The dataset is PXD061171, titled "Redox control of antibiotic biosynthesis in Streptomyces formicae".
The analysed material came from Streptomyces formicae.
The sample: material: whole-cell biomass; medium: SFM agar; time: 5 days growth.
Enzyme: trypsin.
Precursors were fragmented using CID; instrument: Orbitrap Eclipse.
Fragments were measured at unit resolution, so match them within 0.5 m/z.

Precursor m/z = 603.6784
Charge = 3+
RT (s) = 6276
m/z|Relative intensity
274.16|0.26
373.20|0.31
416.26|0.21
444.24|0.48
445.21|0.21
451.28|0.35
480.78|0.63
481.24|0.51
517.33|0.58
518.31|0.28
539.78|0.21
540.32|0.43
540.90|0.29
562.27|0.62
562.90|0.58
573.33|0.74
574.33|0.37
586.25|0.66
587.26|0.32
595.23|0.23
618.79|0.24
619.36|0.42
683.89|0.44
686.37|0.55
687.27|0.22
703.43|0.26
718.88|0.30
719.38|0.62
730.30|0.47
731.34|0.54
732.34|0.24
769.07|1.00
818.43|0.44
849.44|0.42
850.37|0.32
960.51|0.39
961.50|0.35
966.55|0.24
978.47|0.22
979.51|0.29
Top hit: [+304.2071]-VIWQEYLEAVVR
Certainty: 0.99
Alternative assignments: none in contention
Mods: a TMTpro tag on the N-terminus
Molecular formula: C79[13C]7H134N18[15N]2O22
Monoisotopic mass: 1808.0157 Da
Explained intensity: 43%
Protein's organism: Streptomyces formicae
Observed mass: 1808.013 Da
Explained peaks: 274.16 -> y2, 373.20 -> y3, 416.26 -> y7-H2O++ or b4++, 444.24 -> y4, 517.33 -> b2, 562.27 -> b6++, 573.33 -> y5, 574.33 -> y5 M+1, 618.79 -> b7++, 686.37 -> y6, 687.27 -> y6 M+1, 703.43 -> b3, 719.38 -> b9++, 818.43 -> b11++, 849.44 -> y7, 960.51 -> b5, 978.47 -> y8